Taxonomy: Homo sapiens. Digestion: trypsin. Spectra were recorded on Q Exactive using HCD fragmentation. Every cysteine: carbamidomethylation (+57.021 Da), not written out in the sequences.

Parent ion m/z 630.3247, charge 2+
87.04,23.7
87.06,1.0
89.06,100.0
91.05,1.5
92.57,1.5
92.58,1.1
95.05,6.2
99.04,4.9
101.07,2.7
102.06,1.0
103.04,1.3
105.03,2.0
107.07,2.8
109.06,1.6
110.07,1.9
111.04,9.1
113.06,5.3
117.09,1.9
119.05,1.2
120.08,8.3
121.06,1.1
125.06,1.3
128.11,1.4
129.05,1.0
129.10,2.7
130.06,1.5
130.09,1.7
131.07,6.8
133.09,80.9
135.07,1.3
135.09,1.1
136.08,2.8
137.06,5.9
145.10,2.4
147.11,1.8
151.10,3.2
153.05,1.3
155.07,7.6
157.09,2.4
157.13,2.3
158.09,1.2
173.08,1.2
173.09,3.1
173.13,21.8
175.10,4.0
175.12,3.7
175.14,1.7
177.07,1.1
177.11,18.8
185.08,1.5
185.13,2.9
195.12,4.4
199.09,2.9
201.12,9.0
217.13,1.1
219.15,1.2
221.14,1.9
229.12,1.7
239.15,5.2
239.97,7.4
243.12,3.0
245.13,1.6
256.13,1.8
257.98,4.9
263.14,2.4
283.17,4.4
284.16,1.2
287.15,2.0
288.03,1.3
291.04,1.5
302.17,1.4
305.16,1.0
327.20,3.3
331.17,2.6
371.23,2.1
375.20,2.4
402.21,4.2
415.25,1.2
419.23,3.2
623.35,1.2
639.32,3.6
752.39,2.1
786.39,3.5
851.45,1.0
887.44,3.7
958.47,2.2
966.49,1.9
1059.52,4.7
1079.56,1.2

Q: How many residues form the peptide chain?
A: The peptide has 11 residues.

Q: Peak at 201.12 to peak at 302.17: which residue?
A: The gap comes to 101.05. The residue that fits is threonine (T), residue mass 101.05.

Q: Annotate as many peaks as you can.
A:
y1 +R 175.12
y3 +PF 419.23
y5 +GY 639.32
y6 +F 786.39
y7 +T 887.44
y8 +A 958.47
y9 +T 1059.52
b2 +TV 201.12
b3 +T 302.17
y1-NH3 158.09
y2-NH3 305.16
y3-NH3 402.21
b3-H2O 284.16
a2 173.13
F immonium 120.08
Y immonium 136.08

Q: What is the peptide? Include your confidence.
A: TVTATFGYPFR
Confidence: very high

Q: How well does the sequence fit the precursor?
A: theoretical_mz=630.3246; error=+0.2 ppm.

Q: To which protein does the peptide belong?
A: Synaptophysin-like protein 1 (SYPL1, Q16563), residues 73 to 83.

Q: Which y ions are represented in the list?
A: y1, y3, y5, y6, y7, y8 and y9.

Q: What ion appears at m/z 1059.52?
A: m/z 1059.52 is due to y9, that is, the last 9 residues (TATFGYPFR), charge 1+.